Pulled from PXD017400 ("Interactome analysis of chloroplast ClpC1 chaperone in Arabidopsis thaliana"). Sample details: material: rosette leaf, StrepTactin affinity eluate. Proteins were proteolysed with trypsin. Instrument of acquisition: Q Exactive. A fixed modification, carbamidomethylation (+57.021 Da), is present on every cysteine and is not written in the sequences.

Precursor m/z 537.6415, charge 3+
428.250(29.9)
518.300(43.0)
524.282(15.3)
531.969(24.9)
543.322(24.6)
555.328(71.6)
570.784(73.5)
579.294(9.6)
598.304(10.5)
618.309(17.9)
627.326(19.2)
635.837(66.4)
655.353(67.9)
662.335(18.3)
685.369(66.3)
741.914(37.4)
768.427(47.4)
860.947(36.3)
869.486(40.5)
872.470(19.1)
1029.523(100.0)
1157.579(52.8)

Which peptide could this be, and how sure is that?
KLVLQCTLHETIR - 99%

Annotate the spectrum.
518.30  y4
655.35  y5 +H
869.49  y7 +TL
1029.52  y8 +C
1157.58  y9 +Q
579.29  y9²⁺
635.84  y10²⁺ +L
685.37  y11²⁺ +V
741.91  y12²⁺ +L
570.78  y9-NH3²⁺
627.33  y10-NH3²⁺
531.97  p-NH3³⁺

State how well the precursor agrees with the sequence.
That is an error of +3.3 ppm, since the calculated m/z is 537.6397.

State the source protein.
Coatomer subunit alpha-1 (At1g62020, Q94A40), residues 519 to 531 (shared; other genes: 5).